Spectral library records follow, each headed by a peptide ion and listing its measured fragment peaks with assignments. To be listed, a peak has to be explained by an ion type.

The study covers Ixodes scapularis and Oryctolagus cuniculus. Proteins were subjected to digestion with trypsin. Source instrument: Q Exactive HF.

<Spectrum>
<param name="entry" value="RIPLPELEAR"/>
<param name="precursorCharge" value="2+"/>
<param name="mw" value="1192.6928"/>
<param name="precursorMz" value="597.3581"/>
<peak_mz>84.045 86.097 102.056 112.088 157.109 158.094 175.120 242.199 246.158 253.167 270.195 480.331 488.293 588.849 706.433 714.379 920.569 924.524 948.559 1019.597 1037.609</peak_mz>
<relInt>1624 7365 1085 880 2124 1072 3432 824 10000 863 996 1054 977 1584 1888 994 1319 2917 4420 564 1118</relInt>
<label>"immonium E-H2O" "immonium L/I" "immonium E" "immonium R-NH3" "y1-H2O" "y1-NH3" "y1" "a2" "y2" "b2-NH3" "b2" "b4" "y4" "precursor-NH3^2+" "b6" "y6" "a8" "y8" "b8" "b9" "y9"</label>
</Spectrum>
Assignment confidence: 99%

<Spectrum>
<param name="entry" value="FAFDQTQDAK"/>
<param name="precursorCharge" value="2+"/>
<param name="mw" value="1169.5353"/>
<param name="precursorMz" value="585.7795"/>
<peak_mz>84.045 84.082 101.072 120.082 129.103 130.087 147.114 191.119 200.140 218.151 219.114 235.109 244.095 263.104 333.179 345.140 391.166 444.213 461.238 562.287 672.334 673.320 690.346 788.355 805.375 952.444 1023.473</peak_mz>
<relInt>156 739 191 10000 925 560 972 4407 163 817 2303 290 159 386 383 117 126 141 230 669 214 445 486 125 973 626 155</relInt>
<label>"immonium Q-NH3" "immonium K-NH3" "immonium Q" "immonium F" "y1-H2O" "y1-NH3" "y1" "a2" "y2-H2O" "y2" "b2" "int. FD-CO" "int. DQ" "int. FD" "y3" "int. DQT" "int. FDQ" "y4-NH3" "y4" "y5" "y6-H2O" "y6-NH3" "y6" "y7-NH3" "y7" "y8" "y9"</label>
</Spectrum>
Assignment confidence: 99%

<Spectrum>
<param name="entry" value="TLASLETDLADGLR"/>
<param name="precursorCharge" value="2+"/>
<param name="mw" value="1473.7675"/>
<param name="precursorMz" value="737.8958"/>
<peak_mz>159.077 173.129 175.120 183.114 187.145 201.124 215.140 243.135 286.177 345.227 355.200 373.209 460.253 468.285 531.296 644.377 759.406 860.453 971.483 989.493 1102.588 1189.611 1260.653</peak_mz>
<relInt>635 969 1798 819 10000 702 6128 529 1167 2861 1191 558 693 995 1210 1849 1343 3064 635 3220 989 1198 1272</relInt>
<label>"int. AS" "int. SL-CO" "y1" "int. SL-H2O" "a2" "int. SL" "b2" "int. LE" "b3" "y3" "b4-H2O" "b4" "y4" "b5-H2O" "y5" "y6" "y7" "y8" "y9-H2O" "y9" "y10" "y11" "y12"</label>
</Spectrum>
Assignment confidence: 99%

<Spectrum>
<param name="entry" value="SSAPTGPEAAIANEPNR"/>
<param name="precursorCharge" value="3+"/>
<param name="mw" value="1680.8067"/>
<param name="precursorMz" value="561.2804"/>
<peak_mz>147.078 157.062 175.073 175.120 228.099 298.142 369.190 386.217 515.261 553.265 612.277 629.304 683.312 700.340 798.369 813.429 869.408 884.465</peak_mz>
<relInt>760 2320 768 4218 2948 617 1629 7368 1712 861 560 7508 1872 10000 1466 3106 642 859</relInt>
<label>"a2" "b2-H2O" "b2" "y1" "b3-H2O" "int. PEA" "y3-NH3" "y3" "y4" "int. PTGPEA" "y5-NH3" "y5" "y6-NH3" "y6" "b9" "y7" "b10" "y8"</label>
</Spectrum>
Assignment confidence: 99%